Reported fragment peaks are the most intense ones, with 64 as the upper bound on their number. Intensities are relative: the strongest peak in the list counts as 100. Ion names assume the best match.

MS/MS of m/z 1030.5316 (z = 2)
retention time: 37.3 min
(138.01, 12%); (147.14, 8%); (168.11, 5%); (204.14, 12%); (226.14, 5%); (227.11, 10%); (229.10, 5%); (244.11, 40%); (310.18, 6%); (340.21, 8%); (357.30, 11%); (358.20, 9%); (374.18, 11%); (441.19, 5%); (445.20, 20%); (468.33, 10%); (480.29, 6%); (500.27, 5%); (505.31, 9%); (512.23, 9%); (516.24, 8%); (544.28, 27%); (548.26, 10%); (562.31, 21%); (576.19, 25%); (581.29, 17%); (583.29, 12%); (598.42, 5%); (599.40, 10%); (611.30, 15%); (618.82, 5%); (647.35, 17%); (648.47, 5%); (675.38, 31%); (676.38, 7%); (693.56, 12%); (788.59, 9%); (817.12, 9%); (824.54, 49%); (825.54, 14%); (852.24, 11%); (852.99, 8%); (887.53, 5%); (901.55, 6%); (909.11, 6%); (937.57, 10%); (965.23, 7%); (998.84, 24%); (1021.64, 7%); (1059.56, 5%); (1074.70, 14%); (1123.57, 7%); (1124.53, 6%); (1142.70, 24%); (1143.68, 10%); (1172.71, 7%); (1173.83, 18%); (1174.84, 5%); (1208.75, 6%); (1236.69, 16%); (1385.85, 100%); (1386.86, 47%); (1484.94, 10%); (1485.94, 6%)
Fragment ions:
147.14	y1
226.14	y2-H2O
227.11	y2-NH3
229.10	b2
244.11	y2
340.21	b3-H2O
357.30	y3
358.20	b3
468.33	y4-NH3
505.31	b4
548.26	a5
562.31	b10++
576.19	b5
598.42	y5
618.82	b11++
647.35	a6
675.38	b6
676.38	b6 isotope
693.56	y12++
788.59	b14++
824.54	y7
825.54	y7 isotope
852.24	y15++
887.53	b8
909.11	b16++
937.57	y8
965.23	y17++
1021.64	precursor-H2O++
1074.70	y9
1123.57	b10
1173.83	y10
1174.84	y10 isotope
1236.69	b11
1385.85	y12
1386.86	y12 isotope
1484.94	y13
1485.94	y13 isotope
ID: MPEM[Oxidation]AVPDVHLPELQLPK
Confidence: confident, 98%
PTMs: oxidation on M4 | Chemical formula: C92H150N22O27S2 | Protein match: Periaxin (Prx, O55103) | Residues: 596-613 | Organism: Mus musculus | Precursor neutral mass: 2059.049 Da | Residues whose order the peaks leave open: P7-D8, P12-E13

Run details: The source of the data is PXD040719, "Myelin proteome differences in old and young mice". Taxonomy: Mus musculus. The digest was prepared with trypsin. Acquisition: HCD on Orbitrap Fusion Lumos. Low-resolution MS/MS; allow 0.5 m/z on fragment masses.